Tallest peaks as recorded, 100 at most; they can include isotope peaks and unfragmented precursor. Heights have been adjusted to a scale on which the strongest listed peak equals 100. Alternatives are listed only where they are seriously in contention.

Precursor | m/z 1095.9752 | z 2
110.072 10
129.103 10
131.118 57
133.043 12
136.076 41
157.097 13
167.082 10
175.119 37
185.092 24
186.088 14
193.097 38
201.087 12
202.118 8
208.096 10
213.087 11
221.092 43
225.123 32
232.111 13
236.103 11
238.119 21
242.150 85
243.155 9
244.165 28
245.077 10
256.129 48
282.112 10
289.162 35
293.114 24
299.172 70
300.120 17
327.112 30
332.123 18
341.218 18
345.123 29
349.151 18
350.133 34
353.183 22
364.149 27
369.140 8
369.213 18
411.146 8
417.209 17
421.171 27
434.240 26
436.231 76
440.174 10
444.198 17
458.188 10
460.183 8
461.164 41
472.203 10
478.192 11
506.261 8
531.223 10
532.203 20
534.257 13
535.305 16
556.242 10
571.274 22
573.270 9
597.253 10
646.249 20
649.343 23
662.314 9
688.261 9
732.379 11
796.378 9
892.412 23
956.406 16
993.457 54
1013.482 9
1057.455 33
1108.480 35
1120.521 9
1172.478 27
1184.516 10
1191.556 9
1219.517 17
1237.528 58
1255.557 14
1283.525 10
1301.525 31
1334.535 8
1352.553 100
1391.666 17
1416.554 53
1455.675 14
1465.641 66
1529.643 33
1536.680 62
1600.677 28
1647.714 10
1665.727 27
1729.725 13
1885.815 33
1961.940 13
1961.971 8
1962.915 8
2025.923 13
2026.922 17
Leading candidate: LQGYEALDEDTC[Carbamidomethyl]M[Oxidation]NVFNR (confidence 0.99)
Chemical formula: C91H139N25O34S2; Mass error: +0.0 ppm; Backbone bonds with an ion: 16 of 17; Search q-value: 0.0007; Observed mass: 2189.936 Da; Order not shown by the fragments: L1-Q2
Explained peaks: 175.119 -> y(1); 289.162 -> y(2); 436.231 -> y(3); 535.305 -> y(4); 649.343 -> y(5); 796.378 -> y(6); 956.406 -> y(7); 1057.455 -> y(8); 1172.478 -> y(9); 1301.525 -> y(10); 1416.554 -> y(11); 1529.643 -> y(12); 1600.677 -> y(13); 1729.725 -> y(14); 242.150 -> b(2); 299.172 -> b(3); 662.314 -> b(6); 732.379 -> y(6)-CH4SO; 892.412 -> y(7)-CH4SO; 993.457 -> y(8)-CH4SO; 1108.480 -> y(9)-CH4SO; 1237.528 -> y(10)-CH4SO; 1283.525 -> y(10)-H2O; 1352.553 -> y(11)-CH4SO; 1465.641 -> y(12)-CH4SO; 1536.680 -> y(13)-CH4SO; 1665.727 -> y(14)-CH4SO; 1885.815 -> y(16)-CH4SO; 225.123 -> b(2)-NH3; 573.270 -> b(5)-H2O; 332.123 -> GYE-H2O internal; 349.151 -> QGY internal; 350.133 -> GYE internal; 364.149 -> YEA internal; 421.171 -> GYEA internal; 478.192 -> QGYE internal; 133.043 -> imm(C(cam)); 136.076 -> imm(Y); 243.155 -> b(2) iso1

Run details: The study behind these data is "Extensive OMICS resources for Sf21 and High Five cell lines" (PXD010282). Organisms in this study: Spodoptera frugiperda and Trichoplusia ni. Sample details: strain: Sf21; material: cells; extract: tryptic peptides, high pH reversed-phase prefractionated; method: MaxQuant Andromeda peak list, HCD FTMS. Enzymatic digestion was performed using trypsin. Processing: isotope clusters collapsed and converted to charge 1; other peaks left as measured.